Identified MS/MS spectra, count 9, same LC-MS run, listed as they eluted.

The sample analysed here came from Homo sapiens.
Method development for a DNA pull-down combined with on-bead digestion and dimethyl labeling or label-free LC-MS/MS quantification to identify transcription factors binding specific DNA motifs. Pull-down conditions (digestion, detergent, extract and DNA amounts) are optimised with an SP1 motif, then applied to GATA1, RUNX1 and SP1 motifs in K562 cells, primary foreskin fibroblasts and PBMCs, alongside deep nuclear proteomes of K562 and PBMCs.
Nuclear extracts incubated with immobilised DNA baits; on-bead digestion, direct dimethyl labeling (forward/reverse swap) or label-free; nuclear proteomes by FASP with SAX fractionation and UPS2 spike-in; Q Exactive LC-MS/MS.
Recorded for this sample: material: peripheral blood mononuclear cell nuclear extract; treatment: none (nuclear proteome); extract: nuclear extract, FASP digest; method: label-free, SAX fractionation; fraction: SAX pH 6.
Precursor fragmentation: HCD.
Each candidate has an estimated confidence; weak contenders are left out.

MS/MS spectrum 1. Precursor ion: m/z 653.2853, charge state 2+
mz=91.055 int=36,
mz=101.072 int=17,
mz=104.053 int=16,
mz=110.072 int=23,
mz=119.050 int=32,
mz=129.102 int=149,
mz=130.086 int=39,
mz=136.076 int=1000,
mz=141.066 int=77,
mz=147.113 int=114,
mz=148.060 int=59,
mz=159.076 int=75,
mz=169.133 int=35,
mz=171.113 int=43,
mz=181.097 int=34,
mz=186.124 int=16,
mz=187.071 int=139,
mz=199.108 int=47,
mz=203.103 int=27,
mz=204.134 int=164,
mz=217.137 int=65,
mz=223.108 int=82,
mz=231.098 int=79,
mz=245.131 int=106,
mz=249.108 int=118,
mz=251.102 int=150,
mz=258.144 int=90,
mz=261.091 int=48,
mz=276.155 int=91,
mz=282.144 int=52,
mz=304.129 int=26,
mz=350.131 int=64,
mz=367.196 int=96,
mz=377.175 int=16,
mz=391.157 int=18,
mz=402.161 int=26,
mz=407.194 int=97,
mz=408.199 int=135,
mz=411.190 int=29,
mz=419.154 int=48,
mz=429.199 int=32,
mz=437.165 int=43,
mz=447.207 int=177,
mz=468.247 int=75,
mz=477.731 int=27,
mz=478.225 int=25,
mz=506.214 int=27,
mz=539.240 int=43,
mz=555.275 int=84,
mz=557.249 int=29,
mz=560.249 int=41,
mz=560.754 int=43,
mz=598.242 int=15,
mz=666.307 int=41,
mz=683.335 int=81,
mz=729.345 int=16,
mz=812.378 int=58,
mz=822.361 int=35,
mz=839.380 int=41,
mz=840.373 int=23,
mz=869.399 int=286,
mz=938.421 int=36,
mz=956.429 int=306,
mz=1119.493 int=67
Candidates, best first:
1) ADYSGQ(+0.98)QSTYGK (near certain)
Calculated monoisotopic mass: 1304.5521 Da
Mass error: +3.0 ppm
Matched intensity: 64%
Backbone bonds with an ion: 10 of 11
Observed mass: 1304.556 Da
Residues whose order the peaks leave open: A1-D2
Fragment matches: 101.072 (Imm-Q); 129.102 (y1-H2O); 130.086 (y1-NH3); 136.076 (Imm-Y); 147.113 (y1); 159.076 (a2); 186.124 (y2-H2O); 187.071 (b2); 204.134 (y2); 223.108 (int YS-CO); 251.102 (int YS); 350.131 (b3); 367.196 (y3); 402.161 (int SGQ(+0.98)Q); 419.154 (b4-H2O); 437.165 (b4); 468.247 (y4); 555.275 (y5); 560.249 (y10^2); 560.754 (y10^2+i); 666.307 (y6-NH3); 683.335 (y6); 812.378 (y7); 869.399 (y8); 938.421 (y9-H2O); 956.429 (y9); 1119.493 (y10)

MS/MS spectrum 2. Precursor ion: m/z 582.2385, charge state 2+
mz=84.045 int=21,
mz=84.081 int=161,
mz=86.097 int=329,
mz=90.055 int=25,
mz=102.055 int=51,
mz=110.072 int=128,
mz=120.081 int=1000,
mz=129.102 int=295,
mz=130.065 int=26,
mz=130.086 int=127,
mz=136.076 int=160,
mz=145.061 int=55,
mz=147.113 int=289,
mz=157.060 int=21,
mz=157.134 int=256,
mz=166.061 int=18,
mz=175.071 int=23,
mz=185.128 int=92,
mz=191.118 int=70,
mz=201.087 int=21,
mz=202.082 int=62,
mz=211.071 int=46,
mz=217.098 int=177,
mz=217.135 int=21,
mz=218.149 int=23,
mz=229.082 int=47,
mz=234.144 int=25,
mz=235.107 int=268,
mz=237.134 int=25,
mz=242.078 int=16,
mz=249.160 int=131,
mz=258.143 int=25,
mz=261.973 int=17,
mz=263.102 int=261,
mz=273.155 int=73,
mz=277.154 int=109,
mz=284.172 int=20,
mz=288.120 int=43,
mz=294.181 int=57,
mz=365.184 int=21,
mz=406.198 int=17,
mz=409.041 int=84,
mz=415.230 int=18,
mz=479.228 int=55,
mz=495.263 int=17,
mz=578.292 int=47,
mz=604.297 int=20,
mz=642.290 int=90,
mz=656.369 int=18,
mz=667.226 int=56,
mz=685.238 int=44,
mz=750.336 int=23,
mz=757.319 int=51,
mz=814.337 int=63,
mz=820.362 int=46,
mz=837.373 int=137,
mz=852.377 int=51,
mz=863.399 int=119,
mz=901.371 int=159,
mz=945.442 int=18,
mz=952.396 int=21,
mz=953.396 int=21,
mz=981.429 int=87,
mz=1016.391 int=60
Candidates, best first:
1) FDSGDYNM(+15.99)AK (near certain)
Calculated monoisotopic mass: 1162.4601 Da
Mass error: +2.0 ppm
Matched intensity: 59%
Backbone bonds with an ion: 9 of 9
Observed mass: 1162.462 Da
Residues whose order the peaks leave open: none
Fragment matches: 84.081 (Imm-K-NH3); 120.081 (Imm-F); 129.102 (y1-H2O); 130.086 (y1-NH3); 136.076 (Imm-Y); 145.061 (int SG); 147.113 (y1); 218.149 (y2); 235.107 (a2); 263.102 (b2); 365.184 (y3); 415.230 (y4-CH4SO); 479.228 (y4); 578.292 (y5-CH4SO); 642.290 (y5); 667.226 (b6-H2O); 685.238 (b6); 750.336 (y7-CH4SO); 757.319 (y6); 814.337 (y7); 837.373 (y8-CH4SO); 901.371 (y8); 952.396 (y9-CH4SO); 953.396 (y9-CH4SO+i); 1016.391 (y9)

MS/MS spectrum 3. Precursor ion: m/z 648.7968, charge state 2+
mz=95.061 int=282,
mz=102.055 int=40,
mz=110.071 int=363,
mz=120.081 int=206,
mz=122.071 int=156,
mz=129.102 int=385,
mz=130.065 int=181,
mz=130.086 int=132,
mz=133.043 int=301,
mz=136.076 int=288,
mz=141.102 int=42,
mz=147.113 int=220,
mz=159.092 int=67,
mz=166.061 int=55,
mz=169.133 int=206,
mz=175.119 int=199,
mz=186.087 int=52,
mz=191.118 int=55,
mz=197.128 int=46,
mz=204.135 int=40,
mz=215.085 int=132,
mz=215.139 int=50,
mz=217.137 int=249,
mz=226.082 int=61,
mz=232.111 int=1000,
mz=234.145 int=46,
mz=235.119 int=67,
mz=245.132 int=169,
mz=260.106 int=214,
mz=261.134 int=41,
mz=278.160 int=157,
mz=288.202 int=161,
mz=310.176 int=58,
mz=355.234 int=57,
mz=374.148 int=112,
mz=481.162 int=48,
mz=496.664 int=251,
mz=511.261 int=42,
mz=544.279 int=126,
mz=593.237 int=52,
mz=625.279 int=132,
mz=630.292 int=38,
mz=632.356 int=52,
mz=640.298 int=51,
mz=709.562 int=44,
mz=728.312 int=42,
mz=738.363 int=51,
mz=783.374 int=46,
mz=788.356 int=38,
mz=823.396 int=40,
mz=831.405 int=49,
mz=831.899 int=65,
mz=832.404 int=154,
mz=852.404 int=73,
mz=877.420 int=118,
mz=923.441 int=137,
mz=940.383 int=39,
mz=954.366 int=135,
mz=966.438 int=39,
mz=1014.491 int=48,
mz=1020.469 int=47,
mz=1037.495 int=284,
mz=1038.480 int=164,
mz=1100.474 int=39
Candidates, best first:
1) C(+57.02)VNANIDEAYK (near certain)
Calculated monoisotopic mass: 1295.5816 Da
Mass error: -2.0 ppm
Matched intensity: 42%
Backbone bonds with an ion: 7 of 10
Observed mass: 1295.579 Da
Residues whose order the peaks leave open: C1-V2, D7-A9
Fragment matches: 102.055 (Imm-E); 129.102 (y1-H2O); 130.086 (y1-NH3); 133.043 (a1); 136.076 (Imm-Y); 147.113 (y1); 232.111 (a2); 260.106 (b2); 310.176 (y2); 374.148 (b3); 625.279 (y5); 738.363 (y6); 852.404 (y7); 923.441 (y8); 1020.469 (y9-NH3); 1037.495 (y9)

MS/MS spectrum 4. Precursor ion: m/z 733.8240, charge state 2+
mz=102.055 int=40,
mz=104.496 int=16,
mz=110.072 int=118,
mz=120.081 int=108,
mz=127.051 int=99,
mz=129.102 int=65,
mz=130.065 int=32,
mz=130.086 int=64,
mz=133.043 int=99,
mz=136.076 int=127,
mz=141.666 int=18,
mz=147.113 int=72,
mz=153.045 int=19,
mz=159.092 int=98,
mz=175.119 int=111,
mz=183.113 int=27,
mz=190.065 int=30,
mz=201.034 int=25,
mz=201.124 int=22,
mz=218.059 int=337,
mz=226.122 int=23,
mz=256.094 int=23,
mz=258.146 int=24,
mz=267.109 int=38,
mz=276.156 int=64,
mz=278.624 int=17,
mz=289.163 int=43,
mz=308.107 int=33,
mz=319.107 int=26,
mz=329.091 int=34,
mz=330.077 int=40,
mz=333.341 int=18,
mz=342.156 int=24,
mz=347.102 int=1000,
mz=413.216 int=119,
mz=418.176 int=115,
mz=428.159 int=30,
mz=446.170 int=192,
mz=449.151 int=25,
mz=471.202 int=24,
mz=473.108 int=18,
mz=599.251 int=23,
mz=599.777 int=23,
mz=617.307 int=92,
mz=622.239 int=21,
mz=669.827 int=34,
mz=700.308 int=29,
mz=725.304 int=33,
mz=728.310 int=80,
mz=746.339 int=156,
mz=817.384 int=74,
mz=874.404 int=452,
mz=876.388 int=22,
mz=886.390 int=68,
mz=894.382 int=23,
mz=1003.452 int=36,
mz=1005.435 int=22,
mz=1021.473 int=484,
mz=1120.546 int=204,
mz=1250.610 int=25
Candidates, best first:
1) C(+57.02)GEVFGAEGFHEK (near certain)
Calculated monoisotopic mass: 1465.6296 Da
Mass error: +2.6 ppm
Matched intensity: 77%
Backbone bonds with an ion: 10 of 12
Observed mass: 1465.633 Da
Residues whose order the peaks leave open: C1-G2, G9-F10
Fragment matches: 102.055 (Imm-E); 110.072 (Imm-H); 120.081 (Imm-F); 129.102 (y1-H2O); 130.086 (y1-NH3); 133.043 (a1); 147.113 (y1); 190.065 (a2); 218.059 (b2); 258.146 (y2-H2O); 267.109 (int HE); 276.156 (y2); 319.107 (a3); 329.091 (b3-H2O); 342.156 (int GFH); 347.102 (b3); 413.216 (y3); 418.176 (a4); 428.159 (b4-H2O); 446.170 (b4); 471.202 (int EGFH); 617.307 (y5); 725.304 (prec-NH3^2); 746.339 (y6); 817.384 (y7); 874.404 (y8); 1021.473 (y9); 1120.546 (y10)

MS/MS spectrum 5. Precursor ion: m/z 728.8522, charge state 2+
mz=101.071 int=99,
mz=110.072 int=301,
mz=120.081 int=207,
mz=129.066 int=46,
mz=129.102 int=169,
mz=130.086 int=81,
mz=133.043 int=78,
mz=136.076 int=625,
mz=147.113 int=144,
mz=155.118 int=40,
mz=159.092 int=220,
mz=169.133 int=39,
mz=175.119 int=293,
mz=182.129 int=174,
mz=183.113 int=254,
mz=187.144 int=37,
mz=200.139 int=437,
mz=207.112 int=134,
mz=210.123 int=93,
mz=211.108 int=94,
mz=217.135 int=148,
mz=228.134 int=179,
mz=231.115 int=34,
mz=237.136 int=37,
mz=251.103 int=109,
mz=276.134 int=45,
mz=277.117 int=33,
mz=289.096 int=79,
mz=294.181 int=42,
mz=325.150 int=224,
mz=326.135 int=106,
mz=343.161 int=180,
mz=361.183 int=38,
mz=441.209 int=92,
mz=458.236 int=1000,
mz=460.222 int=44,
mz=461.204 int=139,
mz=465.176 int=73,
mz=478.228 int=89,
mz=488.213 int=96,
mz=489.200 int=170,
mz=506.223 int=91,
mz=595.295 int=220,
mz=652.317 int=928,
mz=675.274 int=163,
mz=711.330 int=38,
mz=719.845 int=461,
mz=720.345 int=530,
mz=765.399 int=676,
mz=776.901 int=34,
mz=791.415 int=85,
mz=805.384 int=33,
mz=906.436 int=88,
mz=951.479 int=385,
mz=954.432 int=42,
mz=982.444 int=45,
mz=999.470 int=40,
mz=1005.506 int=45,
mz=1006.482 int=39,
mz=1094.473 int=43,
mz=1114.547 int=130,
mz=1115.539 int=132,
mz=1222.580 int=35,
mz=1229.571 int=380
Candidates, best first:
1) QVDYWLGHPGER (near certain)
Calculated monoisotopic mass: 1455.6895 Da
Mass error: +0.2 ppm
Matched intensity: 76%
Backbone bonds with an ion: 9 of 11
Observed mass: 1455.690 Da
Residues whose order the peaks leave open: Q1-V2, G10-E11
Fragment matches: 101.071 (a1); 110.072 (Imm-H); 136.076 (Imm-Y); 159.092 (Imm-W); 175.119 (y1); 200.139 (a2); 210.123 (b2-H2O); 211.108 (b2-NH3); 228.134 (b2); 325.150 (b3-H2O); 326.135 (b3-NH3); 343.161 (b3); 361.183 (y3); 441.209 (y4-NH3); 458.236 (y4); 465.176 (int DYW); 478.228 (a4); 488.213 (b4-H2O); 489.200 (b4-NH3); 506.223 (b4); 595.295 (y5); 652.317 (y6); 675.274 (b5-NH3); 719.845 (prec-H2O^2); 720.345 (prec-NH3^2); 765.399 (y7); 805.384 (b6); 951.479 (y8); 982.444 (b8-NH3); 999.470 (b8); 1114.547 (y9); 1229.571 (y10)

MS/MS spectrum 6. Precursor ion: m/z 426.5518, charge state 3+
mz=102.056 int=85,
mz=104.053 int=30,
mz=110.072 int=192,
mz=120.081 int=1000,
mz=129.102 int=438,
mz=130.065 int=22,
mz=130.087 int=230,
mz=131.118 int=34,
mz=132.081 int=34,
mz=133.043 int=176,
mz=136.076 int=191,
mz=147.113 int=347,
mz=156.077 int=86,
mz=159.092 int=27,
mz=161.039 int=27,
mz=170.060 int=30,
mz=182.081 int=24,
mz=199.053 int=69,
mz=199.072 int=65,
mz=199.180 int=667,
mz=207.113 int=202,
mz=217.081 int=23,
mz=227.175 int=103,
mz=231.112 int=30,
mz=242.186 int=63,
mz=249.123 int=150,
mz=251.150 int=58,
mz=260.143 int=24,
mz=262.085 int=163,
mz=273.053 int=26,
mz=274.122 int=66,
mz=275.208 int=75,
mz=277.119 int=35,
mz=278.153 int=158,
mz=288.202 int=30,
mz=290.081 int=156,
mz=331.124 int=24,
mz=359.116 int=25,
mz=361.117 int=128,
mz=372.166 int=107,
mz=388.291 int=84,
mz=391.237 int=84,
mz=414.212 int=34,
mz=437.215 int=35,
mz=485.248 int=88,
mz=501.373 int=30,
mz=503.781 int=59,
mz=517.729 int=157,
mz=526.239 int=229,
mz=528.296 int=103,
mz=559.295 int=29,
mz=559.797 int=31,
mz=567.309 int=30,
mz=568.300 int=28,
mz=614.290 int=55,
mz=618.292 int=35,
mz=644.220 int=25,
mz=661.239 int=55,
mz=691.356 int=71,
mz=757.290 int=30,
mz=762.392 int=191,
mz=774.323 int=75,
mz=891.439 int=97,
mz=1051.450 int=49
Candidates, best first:
1) LIC(+57.02)EAYHLMK (near certain)
Calculated monoisotopic mass: 1276.6308 Da
Mass error: +2.2 ppm
Matched intensity: 62%
Backbone bonds with an ion: 8 of 9
Observed mass: 1276.634 Da
Residues whose order the peaks leave open: none
Fragment matches: 102.056 (Imm-E); 104.053 (Imm-M); 110.072 (Imm-H); 129.102 (y1-H2O); 130.087 (y1-NH3); 133.043 (Imm-C(cam)); 136.076 (Imm-Y); 147.113 (y1); 199.180 (a2); 227.175 (b2); 251.150 (int HL); 260.143 (y2-H2O); 262.085 (int C(+57.02)E-CO); 274.122 (int IC(+57.02)); 278.153 (y2); 290.081 (int C(+57.02)E); 361.117 (int C(+57.02)EA); 372.166 (int AYH); 391.237 (y3); 414.212 (int YHL); 437.215 (y7-H2O^2); 485.248 (int AYHL); 517.729 (y8-NH3^2); 526.239 (y8^2); 528.296 (y4); 691.356 (y5); 762.392 (y6); 891.439 (y7)

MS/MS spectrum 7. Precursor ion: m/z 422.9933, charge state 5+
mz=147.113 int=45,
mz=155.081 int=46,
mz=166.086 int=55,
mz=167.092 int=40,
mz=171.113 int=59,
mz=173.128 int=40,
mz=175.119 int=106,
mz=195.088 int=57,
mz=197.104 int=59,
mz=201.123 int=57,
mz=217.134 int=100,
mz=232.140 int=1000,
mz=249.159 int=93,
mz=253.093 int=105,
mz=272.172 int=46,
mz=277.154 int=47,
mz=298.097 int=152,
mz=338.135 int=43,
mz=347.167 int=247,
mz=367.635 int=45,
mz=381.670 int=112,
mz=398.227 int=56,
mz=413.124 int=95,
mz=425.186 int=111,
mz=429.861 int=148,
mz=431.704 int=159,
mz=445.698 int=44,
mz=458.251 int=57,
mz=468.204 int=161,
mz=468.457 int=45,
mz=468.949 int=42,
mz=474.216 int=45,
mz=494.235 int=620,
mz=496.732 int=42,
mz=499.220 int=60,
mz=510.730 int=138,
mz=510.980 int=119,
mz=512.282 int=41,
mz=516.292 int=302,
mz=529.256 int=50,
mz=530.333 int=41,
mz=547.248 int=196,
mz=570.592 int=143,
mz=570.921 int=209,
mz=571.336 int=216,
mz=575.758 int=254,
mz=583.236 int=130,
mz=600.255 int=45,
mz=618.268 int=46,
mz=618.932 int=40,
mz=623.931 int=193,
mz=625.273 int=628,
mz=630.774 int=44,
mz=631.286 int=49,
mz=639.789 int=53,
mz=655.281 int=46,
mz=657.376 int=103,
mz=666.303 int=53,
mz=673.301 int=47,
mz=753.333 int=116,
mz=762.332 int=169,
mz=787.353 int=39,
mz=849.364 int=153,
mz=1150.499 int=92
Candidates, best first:
1) AGLC(+57.02)HDLGHGPFSHMFDGR (near certain)
Calculated monoisotopic mass: 2109.9261 Da
Mass error: +1.9 ppm
Matched intensity: 65%
Backbone bonds with an ion: 12 of 18
Observed mass: 2109.930 Da
Residues whose order the peaks leave open: A1-L3, H5-G8, P11-F12
Fragment matches: 155.081 (int GP); 167.092 (int GH-CO); 171.113 (int GL); 175.119 (y1); 195.088 (int GH); 232.140 (y2); 253.093 (int HD); 298.097 (int C(+57.02)H); 347.167 (y3); 381.670 (y6^2); 413.124 (int C(+57.02)HD); 425.186 (y7^2); 429.861 (y11^3); 468.204 (int GLC(+57.02)H); 494.235 (y4); 547.248 (y9^2); 570.592 (y15^3); 570.921 (y15^3+i); 575.758 (y10^2); 600.255 (int PFSHM); 623.931 (y16^3); 625.273 (y5); 666.303 (b13-H2O^2); 762.332 (y6); 849.364 (y7); 1150.499 (y10)

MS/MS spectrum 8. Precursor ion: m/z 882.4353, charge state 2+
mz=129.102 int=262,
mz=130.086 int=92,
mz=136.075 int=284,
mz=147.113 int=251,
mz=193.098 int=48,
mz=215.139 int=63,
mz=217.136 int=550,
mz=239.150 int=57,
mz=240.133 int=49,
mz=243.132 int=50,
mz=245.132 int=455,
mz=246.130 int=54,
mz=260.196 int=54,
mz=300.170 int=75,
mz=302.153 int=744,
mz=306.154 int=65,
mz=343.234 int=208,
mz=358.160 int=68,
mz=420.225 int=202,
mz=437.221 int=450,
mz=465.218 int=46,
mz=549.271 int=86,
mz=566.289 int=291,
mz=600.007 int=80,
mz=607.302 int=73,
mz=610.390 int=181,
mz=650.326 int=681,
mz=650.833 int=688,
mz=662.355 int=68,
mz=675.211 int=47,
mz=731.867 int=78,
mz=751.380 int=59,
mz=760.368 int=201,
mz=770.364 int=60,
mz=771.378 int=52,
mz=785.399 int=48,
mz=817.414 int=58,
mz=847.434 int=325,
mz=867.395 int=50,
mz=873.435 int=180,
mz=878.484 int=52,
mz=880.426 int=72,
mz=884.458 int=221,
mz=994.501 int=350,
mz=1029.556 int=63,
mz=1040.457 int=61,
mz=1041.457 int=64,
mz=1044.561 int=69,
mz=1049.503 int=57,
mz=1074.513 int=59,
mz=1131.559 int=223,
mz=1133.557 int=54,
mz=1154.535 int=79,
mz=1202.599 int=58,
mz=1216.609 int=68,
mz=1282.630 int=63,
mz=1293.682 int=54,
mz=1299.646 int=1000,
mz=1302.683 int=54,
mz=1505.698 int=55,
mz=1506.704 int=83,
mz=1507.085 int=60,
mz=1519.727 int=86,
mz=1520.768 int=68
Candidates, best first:
1) MLGYPAHFGQLEC(+57.02)LK (near certain)
Calculated monoisotopic mass: 1762.8535 Da
Mass error: +1.5 ppm
Matched intensity: 76%
Backbone bonds with an ion: 12 of 14
Observed mass: 1762.856 Da
Residues whose order the peaks leave open: M1-L2, G9-Q10
Fragment matches: 129.102 (y1-H2O); 130.086 (y1-NH3); 136.075 (Imm-Y); 147.113 (y1); 215.139 (int LE-CO); 217.136 (a2); 243.132 (int LE); 245.132 (b2); 260.196 (y2); 302.153 (b3); 306.154 (int PAH); 420.225 (y3); 437.221 (a4); 465.218 (b4); 549.271 (y4); 566.289 (y9^2); 650.326 (y11^2); 650.833 (y11^2+i); 662.355 (y5); 731.867 (y12^2); 760.368 (y13^2); 770.364 (b7); 847.434 (y7); 873.435 (prec-H2O^2); 994.501 (y8); 1131.559 (y9); 1202.599 (y10); 1282.630 (y11-NH3); 1299.646 (y11); 1519.727 (y13)

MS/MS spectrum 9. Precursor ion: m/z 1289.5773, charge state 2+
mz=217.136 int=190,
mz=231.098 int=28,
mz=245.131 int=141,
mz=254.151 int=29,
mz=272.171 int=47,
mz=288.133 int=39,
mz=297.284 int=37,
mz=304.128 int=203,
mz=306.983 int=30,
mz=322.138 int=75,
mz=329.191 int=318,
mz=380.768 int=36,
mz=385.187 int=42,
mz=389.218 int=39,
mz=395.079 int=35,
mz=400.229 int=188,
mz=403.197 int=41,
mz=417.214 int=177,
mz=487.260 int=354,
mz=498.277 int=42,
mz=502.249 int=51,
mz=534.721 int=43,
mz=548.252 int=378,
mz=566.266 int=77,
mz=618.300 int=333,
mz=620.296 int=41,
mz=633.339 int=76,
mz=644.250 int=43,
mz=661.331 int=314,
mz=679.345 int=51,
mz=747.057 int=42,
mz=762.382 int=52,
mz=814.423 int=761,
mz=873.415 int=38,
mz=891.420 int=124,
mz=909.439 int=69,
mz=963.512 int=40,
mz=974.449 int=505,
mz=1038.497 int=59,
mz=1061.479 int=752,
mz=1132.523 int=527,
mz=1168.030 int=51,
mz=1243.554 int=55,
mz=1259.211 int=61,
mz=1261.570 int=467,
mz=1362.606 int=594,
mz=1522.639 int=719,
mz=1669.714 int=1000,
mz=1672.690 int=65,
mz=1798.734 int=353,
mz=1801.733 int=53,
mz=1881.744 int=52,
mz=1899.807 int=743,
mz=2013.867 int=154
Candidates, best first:
1) MLYGTITEFC(+57.02)TEASC(+57.02)PVMSAGPR (near certain)
Calculated monoisotopic mass: 2577.1372 Da
Mass error: +1.1 ppm
Matched intensity: 87%
Backbone bonds with an ion: 17 of 22
Observed mass: 2577.140 Da
Residues whose order the peaks leave open: M1-L2, Y3-T5, P16-V17, P22-R23
Fragment matches: 217.136 (a2); 231.098 (int TE); 245.131 (b2); 272.171 (y2); 304.128 (int YGT-H2O); 322.138 (int YGT); 329.191 (y3); 400.229 (y4); 487.260 (y5); 548.252 (b5-H2O); 566.266 (b5); 618.300 (y6); 661.331 (b6-H2O); 679.345 (b6); 762.382 (b7-H2O); 814.423 (y8); 891.420 (b8-H2O); 909.439 (b8); 974.449 (y9); 1038.497 (b9-H2O); 1061.479 (y10); 1132.523 (y11); 1243.554 (y12-H2O); 1261.570 (y12); 1362.606 (y13); 1522.639 (y14); 1669.714 (y15); 1798.734 (y16); 1899.807 (y17)